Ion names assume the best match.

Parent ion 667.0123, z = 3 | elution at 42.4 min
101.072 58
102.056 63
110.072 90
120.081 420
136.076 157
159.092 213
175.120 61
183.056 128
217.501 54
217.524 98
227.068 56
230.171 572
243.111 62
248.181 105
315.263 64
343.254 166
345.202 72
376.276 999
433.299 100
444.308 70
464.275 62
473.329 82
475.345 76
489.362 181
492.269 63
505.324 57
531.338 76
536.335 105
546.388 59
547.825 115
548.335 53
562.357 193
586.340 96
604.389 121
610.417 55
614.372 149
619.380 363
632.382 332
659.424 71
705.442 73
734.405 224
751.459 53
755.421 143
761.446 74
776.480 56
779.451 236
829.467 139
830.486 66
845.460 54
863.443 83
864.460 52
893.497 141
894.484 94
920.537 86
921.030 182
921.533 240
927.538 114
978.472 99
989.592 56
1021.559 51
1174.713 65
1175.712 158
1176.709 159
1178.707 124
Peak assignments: 101.072 is imm Q, 102.056 is imm E, 120.081 is imm F, 159.092 is imm W, 230.171 is cleaved tag, 243.111 is internal-NQ, 315.263 is a1, 343.254 is b1, 376.276 is y1, 444.308 is b2, 531.338 is b3, 562.357 is y2, 604.389 is a4, 614.372 is b4-H2O, 619.380 is y3, 632.382 is b4, 734.405 is y4, 751.459 is a5, 761.446 is b5-H2O, 779.451 is b5, 863.443 is y5, 893.497 is b6, 978.472 is y6, 1021.559 is b7
Rank 1: [TMT6plex]-ITSTFNQDEDGWK[TMT6plex]
ID confidence: 0.99
Modified residues: a TMT 6/10/11-plex tag on the N-terminus and a TMT 6/10/11-plex tag on K13
Chemical formula: C83[13C]8H137N19[15N]2O29
Calculated mass: 1998.0100 Da
Bonds covered: 12 of 12
Precursor neutral mass: 1998.015 Da

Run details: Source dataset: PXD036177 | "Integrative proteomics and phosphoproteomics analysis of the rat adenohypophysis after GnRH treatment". In terms of species, the sample is from Rattus norvegicus. The sample: material: adenohypophysis; multiplexed conditions: negative control and GnRH (gonadorelin) treated. Digestion protease: trypsin. MS/MS on Q Exactive HF, fragmentation by HCD.